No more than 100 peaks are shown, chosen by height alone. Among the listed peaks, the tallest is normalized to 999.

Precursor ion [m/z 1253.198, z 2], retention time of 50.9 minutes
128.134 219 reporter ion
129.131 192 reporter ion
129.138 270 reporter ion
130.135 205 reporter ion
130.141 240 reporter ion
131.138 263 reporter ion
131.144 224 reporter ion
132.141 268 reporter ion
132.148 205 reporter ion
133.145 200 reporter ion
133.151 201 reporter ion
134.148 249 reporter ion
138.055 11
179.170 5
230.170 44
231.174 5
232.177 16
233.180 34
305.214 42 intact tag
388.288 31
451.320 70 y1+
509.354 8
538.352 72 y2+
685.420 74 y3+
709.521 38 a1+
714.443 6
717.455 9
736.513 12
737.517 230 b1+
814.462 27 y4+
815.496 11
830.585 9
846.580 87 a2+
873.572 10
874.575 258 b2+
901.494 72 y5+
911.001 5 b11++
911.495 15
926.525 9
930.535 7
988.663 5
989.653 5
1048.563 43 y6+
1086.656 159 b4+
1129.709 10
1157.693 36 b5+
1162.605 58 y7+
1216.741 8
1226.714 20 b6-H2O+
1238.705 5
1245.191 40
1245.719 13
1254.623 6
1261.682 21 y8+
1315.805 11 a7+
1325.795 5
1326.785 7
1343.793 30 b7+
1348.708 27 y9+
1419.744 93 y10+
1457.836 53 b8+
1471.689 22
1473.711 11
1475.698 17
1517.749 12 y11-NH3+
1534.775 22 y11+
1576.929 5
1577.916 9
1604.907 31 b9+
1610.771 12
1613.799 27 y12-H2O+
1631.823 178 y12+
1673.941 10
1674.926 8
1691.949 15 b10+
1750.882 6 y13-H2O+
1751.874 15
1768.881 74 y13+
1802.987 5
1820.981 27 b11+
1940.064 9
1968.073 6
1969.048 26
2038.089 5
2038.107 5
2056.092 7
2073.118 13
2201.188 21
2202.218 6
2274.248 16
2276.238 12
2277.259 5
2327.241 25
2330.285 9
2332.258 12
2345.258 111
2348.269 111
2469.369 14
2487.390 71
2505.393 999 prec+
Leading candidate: [TMTpro]-K[TMTpro]HPDASVNFSEFSK[TMTpro]
Probability correct: 99%
Modifications: a TMTpro tag on the N-terminus, a TMTpro tag on K1 and a TMTpro tag on K14
Explained intensity: 86%
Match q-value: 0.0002
Order not shown by the fragments: none

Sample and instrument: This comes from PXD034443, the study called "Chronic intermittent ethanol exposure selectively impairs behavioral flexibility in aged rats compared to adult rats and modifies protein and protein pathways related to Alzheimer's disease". Sample species: Rattus norvegicus. Recorded for this sample: material: hippocampus; time: aged (70 weeks old at start); tmt mix: ethanol gavage and water gavage rats; fraction: 9. Enzyme used for proteolysis: trypsin. The instrument in this experiment was Q Exactive HF.